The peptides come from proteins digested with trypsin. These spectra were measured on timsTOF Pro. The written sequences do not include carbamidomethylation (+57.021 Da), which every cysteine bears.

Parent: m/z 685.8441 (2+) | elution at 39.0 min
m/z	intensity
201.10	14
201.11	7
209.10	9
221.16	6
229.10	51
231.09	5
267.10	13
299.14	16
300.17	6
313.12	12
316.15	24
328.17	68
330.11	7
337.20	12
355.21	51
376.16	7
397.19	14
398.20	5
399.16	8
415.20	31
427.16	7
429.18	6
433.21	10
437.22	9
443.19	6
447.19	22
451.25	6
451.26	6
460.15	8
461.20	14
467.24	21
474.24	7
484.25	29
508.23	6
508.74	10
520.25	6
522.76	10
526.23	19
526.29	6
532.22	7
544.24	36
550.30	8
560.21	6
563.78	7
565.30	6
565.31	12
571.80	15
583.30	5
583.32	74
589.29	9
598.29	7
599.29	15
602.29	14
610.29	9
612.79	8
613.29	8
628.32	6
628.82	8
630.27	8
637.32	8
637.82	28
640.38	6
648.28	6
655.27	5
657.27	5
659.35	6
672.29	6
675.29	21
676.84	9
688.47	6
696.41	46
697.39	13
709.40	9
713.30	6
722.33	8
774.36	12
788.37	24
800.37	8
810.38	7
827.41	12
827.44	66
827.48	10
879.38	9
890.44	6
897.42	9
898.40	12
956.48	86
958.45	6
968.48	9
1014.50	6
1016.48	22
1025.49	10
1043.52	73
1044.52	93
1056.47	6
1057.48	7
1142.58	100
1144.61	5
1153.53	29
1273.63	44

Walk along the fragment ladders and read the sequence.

The precursor's neutral mass is 1369.674 Da, given m/z 685.8441 and charge 2+.

y ions read from the C-terminal end; the starting point is water plus a proton (19.018):
y ion 355.21: +336.19 = an open gap
y ion 484.25: +129.04 = E
y ion 583.32: +99.07 = V
y ion 696.41: +113.09 = L/I
y ion 827.44: +131.03 = M
y ion 956.48: +129.04 = E
y ion 1043.52: +87.04 = S
y ion 1142.58: +99.06 = V
y ion 1273.63: +131.05 = M
Last y ion to MH+: 97.05 = P

b-ion ladder, read starting at the N-terminus, from a single proton (1.007):
b2 229.10: +228.09 = a mass that would fit D + L/I, or E + V, or M + P, or N + N
b3 328.17: +99.07 = V
b4 415.20: +87.03 = S
b5 544.24: +129.04 = E
b6 675.29: +131.05 = M
b7 788.37: +113.08 = L/I
b9 1016.48: +228.11 = a mass that would fit D + L/I, or E + V, or M + P
b10 1153.53: +137.05 = H
End of the b ladder to MH+ - H2O: 199.14 = a mass that would fit A + K

The steps fix PMVSEMLVEH[199.14 Da], where a mass stands for residues that they leave open. Leu and Ile weigh the same, so both are written L.

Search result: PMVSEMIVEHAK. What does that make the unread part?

Gap 199.14 -> AK (199.132)
Whole peptide: calculated 1369.673 Da, measured 1369.674.

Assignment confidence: confident, 99%
Annotation: a2 201.11, int HA 209.10, b2 229.10, a3 300.17, int VSE 316.15, b3 328.17, y3 355.21, b4-H2O 397.19, b4 415.20, int MVSE 447.19, int SEMI 461.20, y4 484.25, b5-H2O 526.23, b5 544.24, y5-H2O 565.31, y10++ 571.80, y5 583.32, b11++ 612.79, b11++ M+1 613.29, y11-H2O++ 628.32, y11++ 637.32, b6-H2O 657.27, b6 675.29, prec-H2O++ 676.84, y6 696.41, b7 788.37, y7 827.44, y8 956.48, b9 1016.48, y9 1043.52, y9 M+1 1044.52, y10 1142.58, b10 1153.53, y11 1273.63